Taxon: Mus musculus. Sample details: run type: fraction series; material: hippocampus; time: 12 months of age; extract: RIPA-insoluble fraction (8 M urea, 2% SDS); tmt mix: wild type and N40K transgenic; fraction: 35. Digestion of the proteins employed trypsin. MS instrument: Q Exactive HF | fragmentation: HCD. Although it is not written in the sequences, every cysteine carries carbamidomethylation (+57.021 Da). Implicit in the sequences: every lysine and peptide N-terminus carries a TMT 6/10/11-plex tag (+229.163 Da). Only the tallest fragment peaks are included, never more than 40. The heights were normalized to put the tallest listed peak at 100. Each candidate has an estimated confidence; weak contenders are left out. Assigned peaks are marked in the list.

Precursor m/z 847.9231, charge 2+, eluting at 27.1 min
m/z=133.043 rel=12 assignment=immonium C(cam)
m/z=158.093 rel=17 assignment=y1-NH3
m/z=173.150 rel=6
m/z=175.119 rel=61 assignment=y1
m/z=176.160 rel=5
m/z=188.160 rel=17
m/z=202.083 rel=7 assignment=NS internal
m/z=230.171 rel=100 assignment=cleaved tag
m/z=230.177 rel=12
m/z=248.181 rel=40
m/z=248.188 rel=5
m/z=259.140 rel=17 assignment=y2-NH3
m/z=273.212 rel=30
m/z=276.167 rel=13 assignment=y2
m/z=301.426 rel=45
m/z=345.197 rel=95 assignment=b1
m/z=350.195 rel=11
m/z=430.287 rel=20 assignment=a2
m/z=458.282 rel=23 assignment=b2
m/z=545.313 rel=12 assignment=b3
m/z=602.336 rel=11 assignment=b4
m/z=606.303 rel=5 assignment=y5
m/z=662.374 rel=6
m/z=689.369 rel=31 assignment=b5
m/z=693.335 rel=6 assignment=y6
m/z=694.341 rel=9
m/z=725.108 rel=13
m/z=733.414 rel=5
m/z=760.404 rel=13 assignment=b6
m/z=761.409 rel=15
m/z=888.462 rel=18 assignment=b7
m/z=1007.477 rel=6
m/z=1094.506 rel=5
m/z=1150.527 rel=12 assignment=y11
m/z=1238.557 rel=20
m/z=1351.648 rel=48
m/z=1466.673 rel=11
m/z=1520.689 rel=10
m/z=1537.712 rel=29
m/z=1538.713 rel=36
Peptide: DLSGSAQNSGCLTR, near certain, 99%
Formula: C64[13C]4H116N21[15N]O26S | Precursor mass error: +3.5 ppm | Bonds covered: 11 of 13 | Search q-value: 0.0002 | Taxon: Mus musculus